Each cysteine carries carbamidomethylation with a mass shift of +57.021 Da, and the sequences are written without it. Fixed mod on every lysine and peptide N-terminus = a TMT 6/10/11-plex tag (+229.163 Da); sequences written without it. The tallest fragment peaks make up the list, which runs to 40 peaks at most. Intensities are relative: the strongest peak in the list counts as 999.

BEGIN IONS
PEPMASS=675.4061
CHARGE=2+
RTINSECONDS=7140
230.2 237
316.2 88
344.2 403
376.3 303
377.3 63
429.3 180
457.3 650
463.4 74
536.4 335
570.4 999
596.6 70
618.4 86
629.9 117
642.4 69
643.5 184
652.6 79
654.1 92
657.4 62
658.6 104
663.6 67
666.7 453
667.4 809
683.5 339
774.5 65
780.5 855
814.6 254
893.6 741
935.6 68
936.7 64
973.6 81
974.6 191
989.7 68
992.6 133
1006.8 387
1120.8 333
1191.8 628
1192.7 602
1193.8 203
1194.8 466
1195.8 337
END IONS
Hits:
- NLLIMCK [high, 99%]
Modifications: only the fixed ones
Formula: C54[13C]8H110N12[15N]2O14S2
Monoisotopic mass: 1348.7976 Da
Error: +0.0 ppm
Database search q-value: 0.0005
Source protein: HAUS augmin-like complex subunit 8 (HAUS8, Q9BT25)
Peak assignments:
376.3,y1+
536.4,y2+
667.4,y3+
780.5,y4+
893.6,y5+
1006.8,y6+
344.2,b1+
457.3,b2+
570.4,b3+
683.5,b4+
814.6,b5+
974.6,b6+
989.7,y6-NH3+
316.2,a1+
429.3,a2+
666.7,parent-H2O++
377.3,y1+ 13C

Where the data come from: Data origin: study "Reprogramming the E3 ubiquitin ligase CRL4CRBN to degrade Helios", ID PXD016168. The sample was prepared from Homo sapiens. Sample details: run type: fraction series; strain: Jurkat; material: cells; health: T-cell acute lymphoblastic leukemia cell line; time: 4 hours; tmt channels: vehicle (DMSO) x3, ALV1 1 µM, ALV2 1 µM; fraction: 16. The proteins were cleaved with trypsin. MS instrument: Orbitrap Fusion Lumos | fragmentation: CID. Fragment tolerance: 0.5 m/z.